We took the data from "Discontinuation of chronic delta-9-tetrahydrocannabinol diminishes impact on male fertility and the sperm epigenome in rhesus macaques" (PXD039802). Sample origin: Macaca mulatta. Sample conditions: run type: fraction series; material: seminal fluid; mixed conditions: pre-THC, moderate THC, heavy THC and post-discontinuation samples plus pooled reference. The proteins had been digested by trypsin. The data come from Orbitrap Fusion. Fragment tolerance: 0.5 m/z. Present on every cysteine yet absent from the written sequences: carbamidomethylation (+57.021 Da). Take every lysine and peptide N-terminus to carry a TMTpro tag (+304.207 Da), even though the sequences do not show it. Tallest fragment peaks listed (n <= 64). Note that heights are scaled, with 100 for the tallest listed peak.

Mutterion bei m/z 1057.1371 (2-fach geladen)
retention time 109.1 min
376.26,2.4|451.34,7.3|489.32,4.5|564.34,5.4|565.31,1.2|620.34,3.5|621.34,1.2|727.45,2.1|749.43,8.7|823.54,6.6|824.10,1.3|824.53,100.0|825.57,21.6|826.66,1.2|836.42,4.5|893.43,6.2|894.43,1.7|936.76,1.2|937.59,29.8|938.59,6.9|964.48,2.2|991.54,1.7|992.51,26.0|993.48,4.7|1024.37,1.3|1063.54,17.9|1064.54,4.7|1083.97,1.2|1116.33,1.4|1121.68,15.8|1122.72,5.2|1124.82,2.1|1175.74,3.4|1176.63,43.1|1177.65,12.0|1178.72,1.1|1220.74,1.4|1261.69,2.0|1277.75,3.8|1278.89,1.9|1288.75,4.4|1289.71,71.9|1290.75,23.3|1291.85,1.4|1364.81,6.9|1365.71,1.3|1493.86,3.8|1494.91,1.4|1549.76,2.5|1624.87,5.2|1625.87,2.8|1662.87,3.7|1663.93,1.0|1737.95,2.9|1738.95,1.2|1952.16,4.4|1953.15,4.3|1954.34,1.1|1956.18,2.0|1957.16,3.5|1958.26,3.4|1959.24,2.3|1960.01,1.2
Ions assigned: 451.34 [y1 +K], 564.34 [y2 +L], 727.45 [y3 +Y], 824.53 [y4 +P], 937.59 [y5 +I], 1121.68 [y7 +AI], 1277.75 [y9 +GV], 1364.81 [y10 +S], 1493.86 [y11 +E], 1624.87 [y12 +M], 1737.95 [y13 +I], 376.26 [b1 +A], 489.32 [b2 +I], 620.34 [b3 +M], 749.43 [b4 +E], 836.42 [b5 +S], 893.43 [b6 +G], 992.51 [b7 +V], 1063.54 [b8 +A], 1176.63 [b9 +I], 1289.71 [b10 +I], 1549.76 [b12 +PY], 1662.87 [b13 +L], 964.48 [a7], 565.31 [y2 iso1], 621.34 [b3 iso1], 825.57 [y4 iso1], 894.43 [b6 iso1], 938.59 [y5 iso1], 993.48 [b7 iso1], 1064.54 [b8 iso1], 1122.72 [y7 iso1], 1177.65 [b9 iso1], 1278.89 [y9 iso1], 1290.75 [b10 iso1], 1365.71 [y10 iso1], 1494.91 [y11 iso1], 1625.87 [y12 iso1], 1663.93 [b13 iso1], 1738.95 [y13 iso1]
Candidates, best first:
- AIMESGVAIIPYLK (0.99)
Formula: C86[13C]14H167N17[15N]4O25S
Mass error: +3.9 ppm
Backbone bonds with an ion: 13 of 13